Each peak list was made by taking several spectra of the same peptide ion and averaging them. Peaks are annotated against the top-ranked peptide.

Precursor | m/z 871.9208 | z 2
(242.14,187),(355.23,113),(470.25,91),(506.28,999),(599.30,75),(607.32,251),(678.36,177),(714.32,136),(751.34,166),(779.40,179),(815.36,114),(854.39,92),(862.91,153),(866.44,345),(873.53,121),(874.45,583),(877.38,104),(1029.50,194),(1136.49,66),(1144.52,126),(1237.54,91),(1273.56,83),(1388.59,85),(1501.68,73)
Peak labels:
m/z 242.14: b2
m/z 355.23: b3
m/z 470.25: b4
m/z 506.28: y4
m/z 599.30: b5
m/z 607.32: y5
m/z 678.36: y6
m/z 714.32: b6
m/z 751.34: y13 2+
m/z 779.40: y7
m/z 815.36: y14 2+
m/z 862.91: prec-H2O 2+
m/z 866.44: y8
m/z 877.38: b7
m/z 1029.50: y9
m/z 1136.49: b10
m/z 1144.52: y10
m/z 1237.54: b11
m/z 1273.56: y11
m/z 1388.59: y12
m/z 1501.68: y13
Top candidate: LQIDEDYSTATPPHR
Probability correct: 99%
Elemental formula: C75H115N21O27
Calculated monoisotopic mass: 1741.8271 Da
Bonds covered: 11 of 14
Order not fixed by the main ion series: P12-R15

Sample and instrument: Taxon: Zea mays. Fragmentation: CID.